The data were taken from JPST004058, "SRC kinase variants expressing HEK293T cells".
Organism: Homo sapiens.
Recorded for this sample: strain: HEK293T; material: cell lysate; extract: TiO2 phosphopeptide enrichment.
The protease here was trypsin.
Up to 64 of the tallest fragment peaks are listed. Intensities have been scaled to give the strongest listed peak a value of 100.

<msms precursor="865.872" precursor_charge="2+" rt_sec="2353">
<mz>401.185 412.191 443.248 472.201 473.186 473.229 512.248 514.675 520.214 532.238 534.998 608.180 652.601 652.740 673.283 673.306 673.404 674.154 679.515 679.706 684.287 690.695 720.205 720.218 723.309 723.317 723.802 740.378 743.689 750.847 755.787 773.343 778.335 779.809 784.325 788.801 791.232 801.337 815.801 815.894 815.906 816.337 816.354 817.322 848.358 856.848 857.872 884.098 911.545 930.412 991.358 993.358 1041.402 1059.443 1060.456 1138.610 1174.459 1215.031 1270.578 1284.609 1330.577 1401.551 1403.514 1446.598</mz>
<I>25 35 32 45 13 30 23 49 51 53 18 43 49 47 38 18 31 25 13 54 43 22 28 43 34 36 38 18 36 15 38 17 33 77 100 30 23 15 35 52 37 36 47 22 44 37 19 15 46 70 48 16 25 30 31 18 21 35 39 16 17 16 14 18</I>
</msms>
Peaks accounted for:
* 817.322 = y6
* 930.412 = y7 +I
* 1059.443 = y8 +E
* 1174.459 = y9 +D
* 1330.577 = y11 +GV
* 723.309 = y12^2 +D
* 401.185 = b3 +WVD
* 801.337 = b7
* 773.343 = a7
* 1060.456 = y8 M+1
Proposed sequence: WVDGVDEIQY[Phospho]DVGR
P(correct): 90%
Monoisotopic mass: 1729.7349 Da; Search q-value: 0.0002; Protein: Syntaxin-16 (STX16, O14662); Position in protein: 78-91; Organism: Homo sapiens